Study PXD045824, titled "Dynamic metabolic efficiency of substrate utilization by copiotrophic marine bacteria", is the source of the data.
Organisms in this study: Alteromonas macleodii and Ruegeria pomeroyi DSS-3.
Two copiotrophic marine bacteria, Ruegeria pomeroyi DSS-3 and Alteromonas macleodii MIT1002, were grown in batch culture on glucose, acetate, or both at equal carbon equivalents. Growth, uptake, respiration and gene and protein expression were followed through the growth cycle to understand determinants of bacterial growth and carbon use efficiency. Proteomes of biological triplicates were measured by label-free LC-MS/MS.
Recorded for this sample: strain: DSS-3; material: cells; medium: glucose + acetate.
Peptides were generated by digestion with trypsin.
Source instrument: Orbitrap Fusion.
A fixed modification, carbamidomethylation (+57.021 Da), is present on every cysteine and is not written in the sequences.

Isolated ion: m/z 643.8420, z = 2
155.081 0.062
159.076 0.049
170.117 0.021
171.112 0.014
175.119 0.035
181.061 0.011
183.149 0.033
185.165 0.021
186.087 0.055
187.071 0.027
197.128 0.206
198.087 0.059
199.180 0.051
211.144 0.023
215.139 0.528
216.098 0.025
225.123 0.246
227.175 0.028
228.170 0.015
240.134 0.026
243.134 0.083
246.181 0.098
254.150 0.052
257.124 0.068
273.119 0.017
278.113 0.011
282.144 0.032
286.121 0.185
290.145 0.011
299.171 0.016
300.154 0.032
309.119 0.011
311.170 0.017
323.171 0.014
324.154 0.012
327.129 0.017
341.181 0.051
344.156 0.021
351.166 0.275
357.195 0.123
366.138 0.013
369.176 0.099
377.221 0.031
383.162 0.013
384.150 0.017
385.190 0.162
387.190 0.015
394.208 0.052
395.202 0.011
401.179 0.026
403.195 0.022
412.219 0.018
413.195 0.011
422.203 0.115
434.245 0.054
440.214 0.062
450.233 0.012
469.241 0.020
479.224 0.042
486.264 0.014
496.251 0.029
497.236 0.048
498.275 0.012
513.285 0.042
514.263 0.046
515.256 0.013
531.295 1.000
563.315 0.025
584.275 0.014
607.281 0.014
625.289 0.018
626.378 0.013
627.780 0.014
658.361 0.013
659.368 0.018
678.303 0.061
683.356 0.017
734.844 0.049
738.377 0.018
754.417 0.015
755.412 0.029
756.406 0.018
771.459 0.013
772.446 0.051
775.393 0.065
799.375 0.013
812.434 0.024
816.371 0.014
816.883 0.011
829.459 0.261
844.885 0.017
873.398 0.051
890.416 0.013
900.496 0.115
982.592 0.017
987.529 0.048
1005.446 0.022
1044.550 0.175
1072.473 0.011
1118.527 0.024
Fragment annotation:
y(2) +VK	246.181
y(3) +M	377.221
y(4) +G	434.245
y(5) +P	531.295
y(8) +GQI	829.459
y(9) +A	900.496
y(10) +S	987.529
y(11) +G	1044.550
b(2) +EL	243.134
b(3) +G	300.154
b(4) +S	387.190
y(2)-H2O	228.170
y(7)-NH3	755.412
y(8)-NH3	812.434
b(2)-H2O	225.123
b(3)-H2O	282.144
b(4)-H2O	369.176
b(5)-H2O	440.214
b(6)-H2O	497.236
b(7)-H2O	625.289
b(8)-H2O	738.377
a(2)	215.139
int(PG)	155.081
int(SA)	159.076
int(LG)	171.112
int(IP-CO)	183.149
int(GQ)	186.087
int(GSA-H2O)	198.087
int(IP)	211.144
int(GSA)	216.098
int(AGQ)	257.124
int(GSAG)	273.119
int(PGM)	286.121
int(GQI)	299.171
int(SAGQ)	344.156
int(PGMV)	385.190
Candidate sequences:
1. ELGSAGQIPGMVK: 0.99
Theoretical neutral mass: 1285.6700 Da | Explained intensity: 64% | Cleavages seen: 8 of 12 | Protein's organism: Ruegeria pomeroyi | Measured neutral mass: 1285.669 Da | Order taken from the database: E1-L2, G6-I8, V12-K13